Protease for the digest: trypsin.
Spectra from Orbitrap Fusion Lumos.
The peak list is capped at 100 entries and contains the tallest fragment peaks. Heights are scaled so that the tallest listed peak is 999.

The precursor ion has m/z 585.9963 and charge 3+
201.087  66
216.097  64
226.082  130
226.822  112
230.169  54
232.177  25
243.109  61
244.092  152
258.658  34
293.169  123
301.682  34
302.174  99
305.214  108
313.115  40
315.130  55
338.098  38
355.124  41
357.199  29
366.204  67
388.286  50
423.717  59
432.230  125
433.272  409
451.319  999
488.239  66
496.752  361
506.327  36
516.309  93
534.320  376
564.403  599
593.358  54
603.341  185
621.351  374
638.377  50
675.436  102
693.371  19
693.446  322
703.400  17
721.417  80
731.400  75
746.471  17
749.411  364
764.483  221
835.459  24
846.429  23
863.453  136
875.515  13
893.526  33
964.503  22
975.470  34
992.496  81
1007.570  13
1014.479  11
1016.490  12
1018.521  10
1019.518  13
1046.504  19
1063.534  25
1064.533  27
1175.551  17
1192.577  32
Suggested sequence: [TMTpro]-QTSQNEAELK[TMTpro] 99%
Chemical formula: C62[13C]14H128N16[15N]4O26
Precursor error: +0.6 ppm
Matched intensity: 78%
Cleavages seen: 9 of 9
Measured neutral mass: 1754.967 Da
Stretches of unproven order: none
Matched peaks: 201.087 internal-EA, 216.097 internal-SQ, 226.082 internal-NE-H2O, 243.109 internal-QN, 244.092 internal-NE, 305.214 intact tag, 315.130 internal-NEA, 433.272 b1, 451.319 y1, 506.327 a2, 516.309 b2-H2O, 534.320 b2, 564.403 y2, 593.358 a3, 603.341 b3-H2O, 621.351 b3, 675.436 y3-H2O, 693.446 y3, 721.417 a4, 731.400 b4-H2O, 746.471 y4-H2O, 749.411 b4, 764.483 y4, 835.459 a5, 846.429 b5-NH3, 863.453 b5, 875.515 y5-H2O, 893.526 y5, 964.503 a6, 975.470 b6-NH3, 992.496 b6, 1007.570 y6, 1046.504 b7-NH3, 1063.534 b7, 1064.533 b7 isotope, 1175.551 b8-NH3, 1192.577 b8